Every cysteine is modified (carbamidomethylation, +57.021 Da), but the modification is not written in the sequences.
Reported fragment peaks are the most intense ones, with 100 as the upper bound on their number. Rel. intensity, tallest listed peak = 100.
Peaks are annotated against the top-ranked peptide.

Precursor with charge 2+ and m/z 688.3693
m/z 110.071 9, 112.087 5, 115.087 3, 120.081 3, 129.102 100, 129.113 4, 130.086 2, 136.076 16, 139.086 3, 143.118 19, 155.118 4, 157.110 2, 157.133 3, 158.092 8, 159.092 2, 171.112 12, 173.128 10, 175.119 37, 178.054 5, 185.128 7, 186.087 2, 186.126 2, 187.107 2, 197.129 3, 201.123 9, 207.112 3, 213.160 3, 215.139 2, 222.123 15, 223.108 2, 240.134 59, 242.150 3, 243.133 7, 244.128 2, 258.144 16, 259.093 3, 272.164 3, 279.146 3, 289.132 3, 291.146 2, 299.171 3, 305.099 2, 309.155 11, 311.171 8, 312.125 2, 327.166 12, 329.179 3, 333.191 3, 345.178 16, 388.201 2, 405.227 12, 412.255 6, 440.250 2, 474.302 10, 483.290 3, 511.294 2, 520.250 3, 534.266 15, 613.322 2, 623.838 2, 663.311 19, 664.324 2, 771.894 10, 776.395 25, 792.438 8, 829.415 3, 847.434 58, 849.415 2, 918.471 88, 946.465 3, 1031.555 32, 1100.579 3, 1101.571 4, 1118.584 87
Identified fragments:
- 175.119: y1
- 405.227: y3
- 534.266: y4
- 663.311: y5
- 776.395: y6
- 847.434: y7
- 918.471: y8
- 1031.555: y9
- 1118.584: y10
- 623.838: y11^2
- 258.144: b2
- 345.178: b3
- 157.110: y1-H2O
- 158.092: y1-NH3
- 289.132: y2-NH3
- 388.201: y3-NH3
- 829.415: y7-H2O
- 1100.579: y10-H2O
- 240.134: b2-H2O
- 327.166: b3-H2O
- 440.250: b4-H2O
- 157.133: internal IA-CO
- 173.128: internal SI-CO
- 185.128: internal IA
- 201.123: internal SI
- 215.139: internal LE-CO
- 243.133: internal LE
- 259.093: internal EE
- 112.087: imm R-NH3
- 129.113: imm R
Candidates:
* EKSIAALEEVMR - 99%
Molecular formula: C58H102N16O20S
Error: +4.6 ppm
Intensity explained: 64%
Cleavages seen: 10 of 11
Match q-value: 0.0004
Residues whose order the peaks leave open: V10-M11

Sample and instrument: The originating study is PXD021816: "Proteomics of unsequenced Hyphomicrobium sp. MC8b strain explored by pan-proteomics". The sample was sourced from Hyphomicrobium sp. MC8b. The proteins had been digested by trypsin. Acquisition instrument: Q Exactive HF.